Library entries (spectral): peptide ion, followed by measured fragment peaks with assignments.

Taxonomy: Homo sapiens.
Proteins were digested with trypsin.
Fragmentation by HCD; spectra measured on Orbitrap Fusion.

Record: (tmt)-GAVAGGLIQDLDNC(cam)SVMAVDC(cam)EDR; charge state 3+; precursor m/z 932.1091
(101.071 3) [imm Q]
(173.458 19)
(175.119 18) [y1]
(201.123 3) [internal DL-CO]
(229.118 3) [internal DL]
(230.170 11) [whole tag]
(242.150 5) [internal IQ]
(244.093 12) [internal QD]
(248.181 3)
(275.080 3) [internal NC(cam)]
(290.146 8) [y2]
(340.150 4)
(357.176 13) [internal IQD]
(358.228 5) [b2]
(376.276 6)
(378.234 6)
(434.775 7)
(454.192 4)
(457.298 13) [b3]
(472.204 5) [internal QDLD]
(528.334 15) [b4]
(556.319 6)
(562.193 3) [y4-NH3]
(571.367 2)
(579.219 26) [y4]
(585.356 8) [b5]
(586.246 3)
(642.378 42) [b6]
(668.828 4)
(677.221 3) [y5-NH3]
(694.247 38) [y5]
(722.360 3)
(727.397 3)
(727.467 19) [a7]
(754.462 3)
(755.462 100) [b7]
(793.316 20) [y6]
(807.414 11)
(827.522 6)
(840.552 4) [a8]
(864.352 37) [y7]
(868.546 60) [b8]
(880.424 6)
(914.508 3)
(995.393 56) [y8]
(996.602 22) [b9]
(1094.462 17) [y9]
(1111.629 27) [b10]
(1175.587 3)
(1181.492 26) [y10]
(1224.717 9) [b11]
(1291.653 3)
(1293.651 3)
(1336.648 3)
(1339.746 10) [b12]
(1341.519 10) [y11]
(1343.523 4)
(1453.782 4) [b13]
(1455.570 11) [y12]
(1553.569 4) [y13-NH3]
(1570.590 11) [y13]
(1683.669 3) [y14]
(1798.702 4) [y15]
(1926.785 3)
P(correct): 0.99

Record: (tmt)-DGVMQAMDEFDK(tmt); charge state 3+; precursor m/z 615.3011
(101.071 11) [imm Q]
(102.055 4) [imm E]
(104.053 39) [imm M]
(110.071 5)
(120.081 33) [imm F]
(136.076 4)
(159.092 6)
(173.461 11)
(175.090 4)
(175.119 4)
(203.048 5)
(217.082 7) [internal DE-CO]
(230.170 26) [whole tag]
(231.113 5)
(245.077 18) [internal DE]
(247.075 12) [internal MD]
(260.106 11) [internal MQ]
(316.667 14)
(318.112 8) [internal AMD]
(325.180 5)
(376.117 5) [internal MDE]
(376.276 81) [y1]
(380.696 13)
(402.219 7) [b2]
(411.244 5)
(416.215 10)
(420.775 5)
(473.293 16) [a3]
(489.360 15)
(491.303 90) [y2]
(500.284 5)
(501.287 100) [b3]
(512.292 11)
(560.397 10)
(602.335 4)
(604.329 6) [a4]
(632.328 78) [b4]
(638.372 78) [y3]
(640.906 4)
(649.354 12)
(659.362 12)
(684.441 5)
(732.392 12) [a5]
(746.478 9)
(749.404 13) [y4-H2O]
(760.387 83) [b5]
(767.414 30) [y4]
(785.470 4)
(803.430 11) [a6]
(804.369 9)
(814.400 6) [b6-NH3]
(831.424 76) [b6]
(843.493 4)
(864.431 6) [y5-H2O]
(882.441 56) [y5]
(907.476 6)
(951.448 6)
(962.463 12) [b7]
(1013.482 16) [y6]
(1054.511 4)
(1077.491 17) [b8]
(1084.517 6) [y7]
(1098.482 4)
(1206.535 9) [b9]
P(correct): 0.99

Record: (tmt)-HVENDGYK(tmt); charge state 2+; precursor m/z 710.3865
(110.071 6) [imm H]
(136.075 5) [imm Y]
(140.293 4)
(158.136 4)
(159.133 3)
(173.149 7)
(173.456 28)
(173.465 5)
(175.118 6)
(175.156 4)
(176.159 11)
(188.159 4)
(230.170 100) [whole tag]
(248.181 23)
(277.150 5)
(329.238 5)
(339.233 17) [a1]
(358.681 8)
(367.229 66) [b1]
(376.275 24) [y1]
(416.233 6)
(438.303 7) [a2]
(466.297 34) [b2]
(535.793 5)
(539.339 4) [y2]
(553.294 10)
(567.342 4) [a3]
(582.855 18)
(595.341 26) [b3]
(595.805 3)
(596.361 85) [y3]
(612.367 4)
(631.823 4)
(632.326 4)
(643.319 5)
(701.380 17) [p-H2O++]
(701.879 21) [p-NH3++]
(705.034 4)
(705.370 4)
(716.355 4)
(824.411 54) [b5]
(836.475 4)
(857.944 5)
(881.430 3) [b6]
(936.466 4) [y6-H2O]
(937.462 4) [y6-H2O isotope]
(942.468 7)
(954.474 38) [y6]
(986.989 6)
(987.493 9)
(1016.497 5) [a7]
(1044.496 10) [b7]
(1053.541 55) [y7]
(1062.509 8)
(1070.578 4)
(1190.600 18)
(1191.598 20)
(1214.629 3)
(1244.610 12)
(1245.609 13)
(1247.619 10)
(1261.637 45)
(1262.637 97)
(1315.677 4)
P(correct): 0.99

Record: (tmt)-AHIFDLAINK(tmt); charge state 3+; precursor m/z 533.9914
(110.071 12) [imm H]
(120.081 8) [imm F]
(157.133 4) [internal LA-CO]
(173.459 3)
(185.129 2) [internal LA]
(201.124 1) [internal DL-CO]
(205.639 1)
(219.637 3) [b2++]
(223.155 1) [internal HI-CO]
(229.118 1) [internal DL]
(230.170 11) [whole tag]
(248.181 2)
(251.150 2) [internal HI]
(262.181 2)
(263.102 2) [internal FD]
(276.179 8) [b3++]
(300.156 1) [internal DLA]
(301.207 3) [b1]
(302.205 1) [y3++]
(330.270 1)
(335.716 4)
(349.713 5) [b4++]
(376.187 3) [internal IFD]
(376.276 16) [y1]
(406.725 4)
(407.226 100) [b5++]
(410.271 3) [a2]
(414.272 1)
(437.263 2)
(438.266 39) [b2]
(440.765 3)
(449.771 10)
(454.755 5)
(455.257 6)
(463.307 7)
(463.769 16) [b6++]
(473.292 5) [y2-NH3]
(489.315 3)
(490.319 57) [y2]
(499.287 7) [b7++]
(501.287 3)
(511.800 2)
(523.355 2) [a3]
(545.277 4)
(551.351 16) [b3]
(576.392 9)
(586.376 2) [y3-NH3]
(602.402 1)
(603.403 36) [y3]
(657.416 2) [y4-NH3]
(658.361 7)
(674.440 24) [y4]
(689.477 5)
(698.419 3) [b4]
(745.388 1)
(771.446 10)
(772.449 10)
(787.525 5) [y5]
(813.447 23) [b5]
(827.539 1)
(902.552 6) [y6]
(926.531 5) [b6]
(997.568 8) [b7]
(1049.622 1) [y7]
P(correct): 0.99

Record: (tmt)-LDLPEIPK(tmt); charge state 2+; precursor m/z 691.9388
(101.071 2)
(104.053 2)
(110.071 8)
(120.081 10)
(133.043 2)
(136.076 7)
(173.149 3)
(173.454 8)
(173.464 4)
(175.119 5)
(183.149 2)
(227.102 4) [internal PE]
(230.170 45) [whole tag]
(248.181 10)
(315.259 12) [a1]
(340.186 3) [internal LPE]
(343.254 18) [b1]
(376.275 21) [y1]
(386.296 2)
(442.323 4)
(453.228 4)
(457.277 3)
(458.281 91) [b2]
(463.308 7)
(472.325 4)
(473.328 100) [y2]
(475.343 2)
(489.360 2)
(543.371 7) [a3]
(555.407 4)
(562.354 5)
(570.363 2)
(571.366 46) [b3]
(576.393 5)
(586.413 15) [y3]
(605.343 2)
(616.324 4)
(639.823 3)
(656.386 3)
(668.421 3) [b4]
(669.874 2)
(682.866 2)
(682.932 6) [p-H2O++]
(706.396 2)
(715.456 3) [y4]
(719.840 4)
(767.483 4)
(769.466 4) [a5]
(797.462 38) [b5]
(812.509 61) [y5]
(882.552 8) [a6]
(910.546 35) [b6]
(925.594 22) [y6]
(931.476 7)
(934.483 2)
(941.484 2)
(947.534 2)
(1040.631 8)
(1062.520 3)
(1153.707 5)
(1224.744 9)
(1225.746 16)
(1226.572 3)
(1227.746 16)
P(correct): 0.99

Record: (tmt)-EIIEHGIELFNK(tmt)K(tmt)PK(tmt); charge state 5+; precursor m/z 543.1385
(102.055 6) [imm E]
(110.071 41) [imm H]
(120.081 4) [imm F]
(136.076 4)
(173.461 10)
(195.087 3) [internal HG]
(230.170 10) [whole tag]
(248.180 5)
(333.700 5)
(359.212 9) [b1]
(376.275 11) [y1]
(384.176 8)
(412.247 4)
(426.245 23) [b5++]
(444.302 3) [a2]
(454.755 18) [b6++]
(472.296 23) [b2]
(473.331 12) [y2]
(475.344 9)
(483.656 4) [y6+++]
(497.301 4)
(500.317 23)
(500.567 24)
(511.296 3) [b7++]
(521.353 11) [y7+++]
(528.075 3)
(529.330 4)
(537.654 7)
(539.336 4)
(539.536 7) [p-H2O^5]
(539.738 11) [p-NH3^5]
(539.937 6) [p-NH3^5 isotope]
(540.136 4) [p-NH3^5 2nd isotope]
(564.366 27) [y8+++]
(575.819 6) [b8++]
(585.381 24) [b3]
(588.430 4)
(602.060 23) [y9+++]
(615.389 5)
(620.735 10)
(621.068 100) [y10+++]
(639.390 12)
(639.641 13)
(639.891 13)
(666.388 4)
(666.753 16) [y11+++]
(686.430 7) [a4]
(695.441 3)
(704.097 4)
(710.103 5)
(714.424 63) [b4]
(724.981 3) [y6++]
(751.418 3)
(767.481 5)
(768.988 5)
(782.025 3)
(816.542 4)
(825.529 4)
(846.543 3)
(852.035 4)
(852.535 9)
(853.036 13)
(854.039 14)
(931.601 4)
P(correct): 0.99